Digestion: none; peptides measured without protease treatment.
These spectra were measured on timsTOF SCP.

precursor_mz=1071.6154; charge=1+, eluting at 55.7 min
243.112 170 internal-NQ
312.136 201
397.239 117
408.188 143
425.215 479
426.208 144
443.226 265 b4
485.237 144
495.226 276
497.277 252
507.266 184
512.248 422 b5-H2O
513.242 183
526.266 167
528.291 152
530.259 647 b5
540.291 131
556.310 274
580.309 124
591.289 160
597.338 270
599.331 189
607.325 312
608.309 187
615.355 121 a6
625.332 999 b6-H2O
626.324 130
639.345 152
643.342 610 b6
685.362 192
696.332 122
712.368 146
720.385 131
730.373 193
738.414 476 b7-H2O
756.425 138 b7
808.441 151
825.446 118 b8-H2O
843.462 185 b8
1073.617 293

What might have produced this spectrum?
TVNQSLLSPL
Estimated confidence: confident, 99%
Alternatives: -

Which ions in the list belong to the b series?
b4, b5, b6, b7 and b8.

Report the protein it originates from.
Keratin, type II cytoskeletal 8 (KRT8, P05787), residues 67 to 76.